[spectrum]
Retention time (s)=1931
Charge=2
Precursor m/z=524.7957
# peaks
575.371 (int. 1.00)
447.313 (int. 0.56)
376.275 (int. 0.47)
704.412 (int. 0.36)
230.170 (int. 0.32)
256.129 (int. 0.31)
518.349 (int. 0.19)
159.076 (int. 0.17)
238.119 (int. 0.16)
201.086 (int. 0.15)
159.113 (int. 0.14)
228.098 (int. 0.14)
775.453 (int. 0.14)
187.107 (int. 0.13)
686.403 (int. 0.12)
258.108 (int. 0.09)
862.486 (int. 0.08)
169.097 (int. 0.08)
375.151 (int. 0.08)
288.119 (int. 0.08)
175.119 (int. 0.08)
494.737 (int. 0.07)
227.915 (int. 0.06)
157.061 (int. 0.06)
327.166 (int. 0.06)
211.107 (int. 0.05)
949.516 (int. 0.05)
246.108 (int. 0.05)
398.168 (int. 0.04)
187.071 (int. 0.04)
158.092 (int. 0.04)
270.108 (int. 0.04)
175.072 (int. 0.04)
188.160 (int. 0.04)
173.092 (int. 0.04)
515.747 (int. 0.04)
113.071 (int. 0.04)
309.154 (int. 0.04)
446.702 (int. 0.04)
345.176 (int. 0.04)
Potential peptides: {"VSSAEGAAK(tmt)": 0.99}
Calculated mass: 1047.5763 Da
Error: +0.5 ppm
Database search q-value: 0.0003
Protein: Non-histone chromosomal protein HMG-14 (HMGN1, P05114)
Taxon: Homo sapiens
Neutral mass: 1047.577 Da
Order not shown by the fragments: none
Explained peaks: y1+ at 376.275, y2+ at 447.313, y3+ at 518.349, y4+ at 575.371, y5+ at 704.412, y6+ at 775.453, y7+ at 862.486, y8+ at 949.516, b2+ at 187.107, b4+ at 345.176, y5-H2O+ at 686.403, b2-H2O+ at 169.097, b3-H2O+ at 256.129, b4-H2O+ at 327.166, a2+ at 159.113, int. SS-H2O at 157.061, int. SA at 159.076, int. AE-CO at 173.092, int. SS at 175.072, int. EG at 187.071, int. AE at 201.086, int. SSA-H2O at 228.098, int. SSA at 246.108, int. AEG at 258.108, int. SAE-H2O at 270.108, int. SAE at 288.119, int. SSAE at 375.151, tag ion at 230.170

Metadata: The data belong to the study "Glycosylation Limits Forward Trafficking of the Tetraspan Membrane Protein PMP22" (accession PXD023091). The specimen is from Homo sapiens. The study asks how N-glycosylation and ER quality control factors limit plasma membrane trafficking of PMP22 and its Charcot-Marie-Tooth disease variants. Myc-tagged wild type, glycosylation-deficient N41Q and unstable L16P PMP22 were expressed in HEK293 cells and co-immunoprecipitated with anti-myc beads; interacting proteins were quantified by TMT 6-plex against mock (untagged) controls. The peptides result from digestion with trypsin. Fragmented by HCD.